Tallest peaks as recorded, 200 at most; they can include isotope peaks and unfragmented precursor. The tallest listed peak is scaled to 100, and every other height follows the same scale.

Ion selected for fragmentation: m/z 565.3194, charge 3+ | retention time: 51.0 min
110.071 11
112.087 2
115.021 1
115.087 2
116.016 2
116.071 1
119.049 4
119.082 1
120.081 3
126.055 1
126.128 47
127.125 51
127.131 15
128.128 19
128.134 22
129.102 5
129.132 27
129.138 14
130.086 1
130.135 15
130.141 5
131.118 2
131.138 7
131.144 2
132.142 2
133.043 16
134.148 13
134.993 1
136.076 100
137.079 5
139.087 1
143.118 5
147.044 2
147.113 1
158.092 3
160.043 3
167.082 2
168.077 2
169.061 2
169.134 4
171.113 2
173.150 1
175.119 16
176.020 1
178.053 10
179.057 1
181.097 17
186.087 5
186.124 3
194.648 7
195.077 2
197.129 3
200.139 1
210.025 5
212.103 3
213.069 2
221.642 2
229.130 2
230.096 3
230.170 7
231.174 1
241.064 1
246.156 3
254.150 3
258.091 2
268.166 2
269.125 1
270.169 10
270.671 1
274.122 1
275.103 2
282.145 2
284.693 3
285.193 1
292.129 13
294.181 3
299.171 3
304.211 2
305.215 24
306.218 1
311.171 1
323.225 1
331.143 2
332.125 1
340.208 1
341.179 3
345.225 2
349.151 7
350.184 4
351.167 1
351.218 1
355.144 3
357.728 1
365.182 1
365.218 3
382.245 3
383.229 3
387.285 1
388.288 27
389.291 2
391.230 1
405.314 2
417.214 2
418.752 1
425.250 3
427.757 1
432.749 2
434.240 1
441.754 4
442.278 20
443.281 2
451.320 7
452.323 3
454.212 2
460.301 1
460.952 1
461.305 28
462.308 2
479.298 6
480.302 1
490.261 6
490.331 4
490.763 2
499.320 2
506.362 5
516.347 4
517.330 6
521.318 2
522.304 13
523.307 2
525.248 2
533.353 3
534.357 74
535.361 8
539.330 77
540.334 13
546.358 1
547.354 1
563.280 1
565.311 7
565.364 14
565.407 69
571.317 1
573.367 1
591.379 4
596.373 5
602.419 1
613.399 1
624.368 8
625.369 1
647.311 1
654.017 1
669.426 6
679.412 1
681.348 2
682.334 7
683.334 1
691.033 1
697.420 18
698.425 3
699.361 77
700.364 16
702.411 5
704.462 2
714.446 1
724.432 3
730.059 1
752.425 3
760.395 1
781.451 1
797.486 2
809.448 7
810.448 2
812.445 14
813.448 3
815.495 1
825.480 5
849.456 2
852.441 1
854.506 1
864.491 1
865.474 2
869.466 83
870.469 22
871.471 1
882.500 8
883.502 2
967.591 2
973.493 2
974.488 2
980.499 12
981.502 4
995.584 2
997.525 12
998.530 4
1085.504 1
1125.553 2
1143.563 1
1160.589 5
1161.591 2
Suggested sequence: TK[TMTpro]YQGIC[Carbamidomethyl]PPVAR
Estimated probability: 99%
Alternatives: none in contention
Molecular formula: C69[13C]7H125N19[15N]2O20S | Calculated monoisotopic mass: 1692.9306 Da | Precursor error: +3.4 ppm | Bonds covered: 10 of 11 | Protein: Angiotensin-converting enzyme (Ace, P09470) | Order not fixed by the main ion series: T1-K2
Identified fragments: Y immonium (136.076); y8 (869.466); y5 (539.330); y6 (699.361); b2 (534.357); reporter (127.125); reporter (126.128); reporter (129.132); cleaved tag (305.215); reporter (128.134); y8 iso1 (870.469); y4 (442.278); reporter (128.128); b3 (697.420); y1 (175.119); C(cam) immonium (133.043); y6 iso1 (700.364); reporter (127.131); reporter (130.135); reporter (129.138); y7 (812.445); y5-NH3 (522.304); y5 iso1 (540.334); reporter (134.148); int. YQ (292.129); y9-NH3 (980.499); y9 (997.525); y5^2 (270.169); b5 (882.500); b2 iso1 (535.361); reporter (131.138); int. YQG (349.151); y6-NH3 (682.334); a3 (669.426); b2-NH3 (517.330); a2 (506.362); b4 (825.480); int. K[TMTpro]Y (596.373); int. QG (186.087); reporter (130.141); int. GI-CO (143.118); Y immonium iso1 (137.079); y10 (1160.589); int. PV-CO (169.134); y9-NH3 iso1 (981.502); b5^2 (441.754); b2-H2O (516.347); y9 iso1 (998.530); y6^2 (350.184); int. PPV (294.181); y2 (246.156); y7 iso1 (813.448); y4-NH3 (425.250); b3 iso1 (698.425); int. K[TMTpro]YQ (724.432); y1-NH3 (158.092); int. C[Carbamidomethyl]P-CO (230.096); int. QGI (299.171); int. PPVA (365.218); int. PV (197.129); int. C[Carbamidomethyl]PP (355.144); y4^2 (221.642); int. C[Carbamidomethyl]PPV (454.212); y4 iso1 (443.281); b5-NH3 (865.474); b5 iso1 (883.502); a6 (967.591); int. C[Carbamidomethyl]P (258.091); b6 (995.584); int. GIC[Carbamidomethyl] (331.143); y5-NH3 iso1 (523.307); int. GI (171.113); int. PVA (268.166); y3 (345.225); y10 iso1 (1161.591); reporter (131.144); b5-H2O^2 (432.749); a4 (797.486); y2-NH3 (229.130); reporter (132.142); R-NH3 immonium (112.087); int. K[TMTpro]YQG (781.451); y5^2 iso1 (270.671); b3-H2O (679.412); cleaved tag iso1 (306.218); y6-NH3 iso1 (683.334); int. IC[Carbamidomethyl] (274.122); y8 iso2 (871.471); a5 (854.506); b3-H2O^2 (340.208); y10-NH3 (1143.563); y8-NH3 (852.441); b5-H2O (864.491)

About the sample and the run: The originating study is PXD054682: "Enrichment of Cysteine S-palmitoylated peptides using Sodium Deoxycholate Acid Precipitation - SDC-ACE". The study covers Acyrthosiphon pisum and Mus musculus. Recorded for this sample: material: tissue membrane protein fraction (pooled TMT mix of six tissues); tmt channels: kidney, heart, brain, liver, brown adipose tissue, white adipose tissue (2 replicates each), tissue mixture; extract: SDC-ACE enriched de-palmitoylated peptides; method: TMTpro labelling, high pH RP fractionation, Orbitrap Exploris 480, HCD; fraction: high pH fraction 04. Protein cleavage by trypsin. Fragmentation was done with HCD.